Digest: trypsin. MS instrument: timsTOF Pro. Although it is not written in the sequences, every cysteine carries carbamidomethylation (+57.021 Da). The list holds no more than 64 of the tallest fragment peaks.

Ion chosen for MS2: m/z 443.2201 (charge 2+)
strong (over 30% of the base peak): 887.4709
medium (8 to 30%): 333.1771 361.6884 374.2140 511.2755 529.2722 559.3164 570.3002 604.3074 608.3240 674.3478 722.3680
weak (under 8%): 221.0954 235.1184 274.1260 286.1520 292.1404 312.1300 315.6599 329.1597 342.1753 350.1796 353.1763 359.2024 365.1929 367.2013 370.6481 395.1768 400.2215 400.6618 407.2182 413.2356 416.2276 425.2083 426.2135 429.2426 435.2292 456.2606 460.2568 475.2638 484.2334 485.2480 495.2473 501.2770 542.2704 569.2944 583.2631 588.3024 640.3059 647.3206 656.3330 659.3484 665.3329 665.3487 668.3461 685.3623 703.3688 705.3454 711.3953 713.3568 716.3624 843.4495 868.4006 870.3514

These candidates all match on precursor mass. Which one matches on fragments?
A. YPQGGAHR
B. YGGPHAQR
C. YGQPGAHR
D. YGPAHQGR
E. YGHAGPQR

B, namely YGGPHAQR.

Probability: 99%
Assignments: 221.10 (b2), 286.15 (y2-NH3), 292.14 (b6++), 333.18 (y6++), 353.18 (y7-NH3++), 361.69 (y7++), 374.21 (y3), 511.28 (y4), 583.26 (b6), 608.32 (y5), 665.35 (y6), 705.35 (y7-NH3), 722.37 (y7)